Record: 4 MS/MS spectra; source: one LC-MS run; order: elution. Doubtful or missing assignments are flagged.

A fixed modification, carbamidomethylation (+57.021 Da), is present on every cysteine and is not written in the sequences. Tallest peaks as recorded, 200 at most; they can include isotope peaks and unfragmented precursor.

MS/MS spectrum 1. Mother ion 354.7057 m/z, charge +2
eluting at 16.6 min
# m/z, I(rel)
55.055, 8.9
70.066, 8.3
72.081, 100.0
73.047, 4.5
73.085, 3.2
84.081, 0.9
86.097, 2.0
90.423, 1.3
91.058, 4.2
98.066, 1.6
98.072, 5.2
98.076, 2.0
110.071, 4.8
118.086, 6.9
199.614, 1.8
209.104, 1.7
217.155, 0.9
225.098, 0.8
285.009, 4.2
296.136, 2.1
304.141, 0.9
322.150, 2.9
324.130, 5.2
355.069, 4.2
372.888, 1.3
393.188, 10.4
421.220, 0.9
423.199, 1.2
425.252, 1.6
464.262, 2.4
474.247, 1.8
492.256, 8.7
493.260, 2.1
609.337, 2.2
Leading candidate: VPSHAVV
Probability correct: 0.60
Peaks accounted for: 70.066 immonium P, 72.081 immonium V, 73.085 immonium V isotope, 110.071 immonium H, 118.086 y1, 209.104 internal-HA, 217.155 y2, 225.098 internal-SH, 296.136 internal-SHA, 304.141 internal-PSH-H2O, 322.150 internal-PSH, 393.188 internal-PSHA, 421.220 b4, 425.252 y4, 464.262 a5, 474.247 b5-H2O, 492.256 b5, 493.260 b5 isotope, 609.337 y6

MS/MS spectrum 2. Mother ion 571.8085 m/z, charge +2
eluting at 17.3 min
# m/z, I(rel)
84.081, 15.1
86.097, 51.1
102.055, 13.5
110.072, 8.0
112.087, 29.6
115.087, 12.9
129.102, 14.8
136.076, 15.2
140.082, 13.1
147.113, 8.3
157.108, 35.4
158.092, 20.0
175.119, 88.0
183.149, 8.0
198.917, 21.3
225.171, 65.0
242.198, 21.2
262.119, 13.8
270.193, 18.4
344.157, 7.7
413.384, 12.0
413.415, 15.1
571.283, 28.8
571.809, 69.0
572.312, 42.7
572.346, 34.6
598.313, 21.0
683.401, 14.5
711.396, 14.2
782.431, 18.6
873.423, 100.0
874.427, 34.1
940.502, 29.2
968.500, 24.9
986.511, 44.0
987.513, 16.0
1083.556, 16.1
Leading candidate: RIPACIAGER
Probability correct: 0.99
Specificity: one end was not made by the enzyme
Peaks accounted for: 86.097 immonium L/I, 102.055 immonium E, 112.087 immonium R-NH3, 157.108 y1-H2O, 158.092 y1-NH3, 175.119 y1, 242.198 a2, 270.193 b2, 344.157 y3-NH3, 571.809 precursor++, 572.312 precursor++ isotope, 598.313 b5, 683.401 a6, 711.396 b6, 782.431 b7, 873.423 y8, 874.427 y8 isotope, 940.502 a9, 968.500 b9, 986.511 y9, 987.513 y9 isotope

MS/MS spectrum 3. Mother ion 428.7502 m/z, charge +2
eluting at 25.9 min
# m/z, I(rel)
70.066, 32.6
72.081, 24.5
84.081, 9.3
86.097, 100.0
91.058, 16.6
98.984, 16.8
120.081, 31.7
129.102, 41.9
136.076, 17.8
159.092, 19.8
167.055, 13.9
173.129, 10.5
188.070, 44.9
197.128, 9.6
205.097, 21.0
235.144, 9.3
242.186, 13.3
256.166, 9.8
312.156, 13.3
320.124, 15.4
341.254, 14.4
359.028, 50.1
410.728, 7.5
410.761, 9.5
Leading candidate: IKVPVDW
Probability correct: 0.55
Peaks accounted for: 70.066 immonium P, 72.081 immonium V, 84.081 immonium K-NH3, 86.097 immonium L/I, 159.092 immonium W, 197.128 internal-VP, 205.097 y1, 242.186 b2, 312.156 internal-PVD, 320.124 y2, 341.254 b3

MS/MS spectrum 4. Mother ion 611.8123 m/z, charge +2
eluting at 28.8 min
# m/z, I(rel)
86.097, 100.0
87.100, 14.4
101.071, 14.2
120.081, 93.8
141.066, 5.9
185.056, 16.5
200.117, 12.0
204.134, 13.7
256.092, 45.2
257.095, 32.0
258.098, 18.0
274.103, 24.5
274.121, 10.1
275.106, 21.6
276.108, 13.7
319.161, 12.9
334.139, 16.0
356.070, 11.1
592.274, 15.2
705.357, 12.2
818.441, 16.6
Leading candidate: ADFALLCLDGK
Probability correct: 0.99
Specificity: one end was not made by the enzyme
Peaks accounted for: 86.097 immonium L/I, 87.100 immonium L/I isotope, 120.081 immonium F, 204.134 y2, 274.121 internal-LC, 319.161 y3, 334.139 b3, 592.274 y5, 705.357 y6, 818.441 y7

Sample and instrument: The sample was obtained from Homo sapiens. Protease used: trypsin. MS instrument: Q Exactive.